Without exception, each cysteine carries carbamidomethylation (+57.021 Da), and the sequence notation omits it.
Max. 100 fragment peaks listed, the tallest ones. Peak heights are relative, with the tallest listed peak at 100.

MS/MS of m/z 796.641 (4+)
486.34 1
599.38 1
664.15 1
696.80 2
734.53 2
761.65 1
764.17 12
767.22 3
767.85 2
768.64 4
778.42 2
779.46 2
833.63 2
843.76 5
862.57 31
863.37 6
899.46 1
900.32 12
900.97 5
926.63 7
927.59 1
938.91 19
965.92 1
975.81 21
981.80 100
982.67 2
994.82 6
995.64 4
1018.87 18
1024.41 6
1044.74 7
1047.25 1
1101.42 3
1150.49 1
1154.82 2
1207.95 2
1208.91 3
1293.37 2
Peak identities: 764.17 y6 | 926.63 y15 2+ | 994.82 y16 2+ | 1044.74 y17 2+ | 1101.42 y18 2+ | 734.53 y18 3+ | 862.57 y22 3+ | 900.32 y23 3+ | 938.91 y24 3+ | 981.80 y25 3+ | 1024.41 y26 3+ | 975.81 y25-H2O 3+ or y25-NH3 3+
Hits:
  IQEDIGLDVLVHGEFER(+10)NDMVEFFGEK(+8) - high
Elemental formula: C129[13C]12H213N29[15N]6O46S | Calculated monoisotopic mass: 3182.5349 Da | Share of listed intensity explained: 75% | Cleavages seen: 10 of 26 | Protein match: 5-methyltetrahydropteroyltriglutamate--homocysteine methyltransferase (metE, A6QE38) | Organism: Staphylococcus aureus | Observed mass: 3182.535 Da | Order not fixed by the main ion series: G6-V9, G13-V21, E22-K27

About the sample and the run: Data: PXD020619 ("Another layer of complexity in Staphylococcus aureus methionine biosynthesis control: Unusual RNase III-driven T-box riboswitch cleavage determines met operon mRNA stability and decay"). Organism: Staphylococcus aureus subsp. aureus str. Newman. Experimental condition: strain: Newman; material: cells; medium: chemically defined medium without methionine; treatment: methionine addition after methionine deprivation; dose: 10 mM methionine. Digestion: trypsin. Fragment tolerance: 0.5 m/z.